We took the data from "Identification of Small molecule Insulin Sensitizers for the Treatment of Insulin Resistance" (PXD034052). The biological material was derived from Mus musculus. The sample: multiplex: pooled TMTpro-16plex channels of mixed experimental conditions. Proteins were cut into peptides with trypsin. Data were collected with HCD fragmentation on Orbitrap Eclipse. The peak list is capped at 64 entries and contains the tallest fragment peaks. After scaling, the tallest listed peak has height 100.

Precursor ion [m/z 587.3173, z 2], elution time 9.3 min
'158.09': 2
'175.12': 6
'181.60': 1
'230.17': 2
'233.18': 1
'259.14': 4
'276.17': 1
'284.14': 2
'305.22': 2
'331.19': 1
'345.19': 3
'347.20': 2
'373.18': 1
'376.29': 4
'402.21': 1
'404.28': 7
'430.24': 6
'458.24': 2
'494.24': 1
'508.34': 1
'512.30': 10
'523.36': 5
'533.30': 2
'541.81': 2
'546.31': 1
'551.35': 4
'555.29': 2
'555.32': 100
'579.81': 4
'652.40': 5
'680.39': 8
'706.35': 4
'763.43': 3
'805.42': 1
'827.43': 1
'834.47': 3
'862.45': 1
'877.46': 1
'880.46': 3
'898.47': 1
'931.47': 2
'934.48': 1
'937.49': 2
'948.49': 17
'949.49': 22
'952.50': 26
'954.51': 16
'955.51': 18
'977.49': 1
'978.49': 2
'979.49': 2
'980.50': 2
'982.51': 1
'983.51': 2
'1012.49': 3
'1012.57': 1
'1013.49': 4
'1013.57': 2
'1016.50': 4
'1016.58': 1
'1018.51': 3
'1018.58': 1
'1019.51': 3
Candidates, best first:
  [TMTpro]-VFEM[Oxidation]ATR (fairly confident)
Mods: a TMTpro tag on the N-terminus and oxidation on M4
Monoisotopic mass: 1172.6184 Da
Precursor error: +1.4 ppm
Matched intensity: 50%
Bonds covered: 6 of 6
Measured neutral mass: 1172.620 Da
Termini: one end was not made by the enzyme
Stretches of unproven order: none
Marked peaks: 158.09 (y1-NH3) | 175.12 (y1) | 259.14 (y2-NH3) | 276.17 (y2) | 305.22 (tag ion) | 347.20 (y3) | 376.29 (a1) | 404.28 (b1) | 430.24 (y4-CH4SO) | 494.24 (y4) | 523.36 (a2) | 551.35 (b2) | 555.32 (precursor-CH4SO++) | 652.40 (a3) | 680.39 (b3) | 706.35 (y6-CH4SO) | 763.43 (b4-CH4SO) | 827.43 (b4) | 834.47 (b5-CH4SO) | 880.46 (b5-H2O) | 898.47 (b5)